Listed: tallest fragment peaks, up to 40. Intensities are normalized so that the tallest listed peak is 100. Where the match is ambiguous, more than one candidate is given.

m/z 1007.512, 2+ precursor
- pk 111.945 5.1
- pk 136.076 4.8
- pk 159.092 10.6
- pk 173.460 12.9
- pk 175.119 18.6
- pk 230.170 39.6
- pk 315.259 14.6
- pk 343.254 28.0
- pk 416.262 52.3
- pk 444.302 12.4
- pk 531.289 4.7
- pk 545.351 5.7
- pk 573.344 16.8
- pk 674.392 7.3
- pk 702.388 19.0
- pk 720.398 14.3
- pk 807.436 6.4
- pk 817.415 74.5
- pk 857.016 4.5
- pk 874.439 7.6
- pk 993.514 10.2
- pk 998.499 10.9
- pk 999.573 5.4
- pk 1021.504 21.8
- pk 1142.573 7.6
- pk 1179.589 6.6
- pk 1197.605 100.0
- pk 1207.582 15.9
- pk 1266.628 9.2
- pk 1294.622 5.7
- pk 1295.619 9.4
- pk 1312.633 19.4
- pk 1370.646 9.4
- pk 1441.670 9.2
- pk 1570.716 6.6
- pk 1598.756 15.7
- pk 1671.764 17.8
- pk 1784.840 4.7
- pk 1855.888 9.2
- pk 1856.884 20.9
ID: [+229.1629]-LTEEN[+0.9840]GFWYLDQIR
Confidence: secure, 99%
Elemental formula: C90[13C]4H137N20[15N]O28 | Theoretical neutral mass: 2013.0046 Da | Matched intensity: 85% | Protein match: Arylamine N-acetyltransferase 1 (NAT1, P18440) | Residues: 152-165 | Precursor neutral mass: 2013.009 Da
Peak identities:
- pk 111.945 5.1 "?"
- pk 136.076 4.8 "Imm-Y"
- pk 159.092 10.6 "Imm-W"
- pk 173.460 12.9 "?"
- pk 175.119 18.6 "y1+"
- pk 230.170 39.6 "intact tag"
- pk 315.259 14.6 "a1+"
- pk 343.254 28.0 "b1+"
- pk 416.262 52.3 "y3+"
- pk 444.302 12.4 "b2+"
- pk 531.289 4.7 "y4+"
- pk 545.351 5.7 "a3+"
- pk 573.344 16.8 "b3+"
- pk 674.392 7.3 "a4+"
- pk 702.388 19.0 "b4+"
- pk 720.398 14.3 "?"
- pk 807.436 6.4 "y6+"
- pk 817.415 74.5 "b5+"
- pk 857.016 4.5 "?"
- pk 874.439 7.6 "b6+"
- pk 993.514 10.2 "y7+"
- pk 998.499 10.9 "precursor-H2O++"
- pk 999.573 5.4 "?"
- pk 1021.504 21.8 "b7+"
- pk 1142.573 7.6 "?"
- pk 1179.589 6.6 "y9-H2O+"
- pk 1197.605 100.0 "y9+"
- pk 1207.582 15.9 "b8+"
- pk 1266.628 9.2 "?"
- pk 1294.622 5.7 "y10-H2O+"
- pk 1295.619 9.4 "?"
- pk 1312.633 19.4 "y10+"
- pk 1370.646 9.4 "b9+"
- pk 1441.670 9.2 "y11+"
- pk 1570.716 6.6 "y12+"
- pk 1598.756 15.7 "b11+"
- pk 1671.764 17.8 "y13+"
- pk 1784.840 4.7 "?"
- pk 1855.888 9.2 "?"
- pk 1856.884 20.9 "?"

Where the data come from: The sample was prepared from Homo sapiens. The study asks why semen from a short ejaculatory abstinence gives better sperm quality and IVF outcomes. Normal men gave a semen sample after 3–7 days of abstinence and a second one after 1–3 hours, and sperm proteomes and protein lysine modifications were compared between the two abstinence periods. Recorded for this sample: material: sperm from semen; clinical group: normal. Enzyme used for proteolysis: trypsin. Instrument and fragmentation method: Orbitrap Fusion, HCD.